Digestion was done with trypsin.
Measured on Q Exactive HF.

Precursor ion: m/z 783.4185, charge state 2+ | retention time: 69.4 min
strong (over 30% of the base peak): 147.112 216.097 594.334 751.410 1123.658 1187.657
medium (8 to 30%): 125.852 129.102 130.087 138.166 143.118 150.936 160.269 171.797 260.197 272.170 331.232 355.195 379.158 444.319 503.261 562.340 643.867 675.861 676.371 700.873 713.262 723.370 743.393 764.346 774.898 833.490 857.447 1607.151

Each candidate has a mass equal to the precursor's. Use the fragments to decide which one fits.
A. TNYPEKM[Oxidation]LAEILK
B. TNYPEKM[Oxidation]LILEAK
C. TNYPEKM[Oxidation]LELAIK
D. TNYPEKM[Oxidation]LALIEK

Best fit: C

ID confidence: very high, 99%
Annotated peaks: y1-18 at 129.102, y1-17 at 130.087, y1 at 147.112, b2 at 216.097, y2 at 260.197, y3 at 331.232, int. PEK at 355.195, b3 at 379.158, y4 at 444.319, y10-64^2 at 562.340, y10^2 at 594.334, y11-64^2 at 643.867, y11^2 at 675.861, precursor-64^2 at 751.410, precursor-17^2 at 774.898, y7 at 833.490, y10 at 1187.657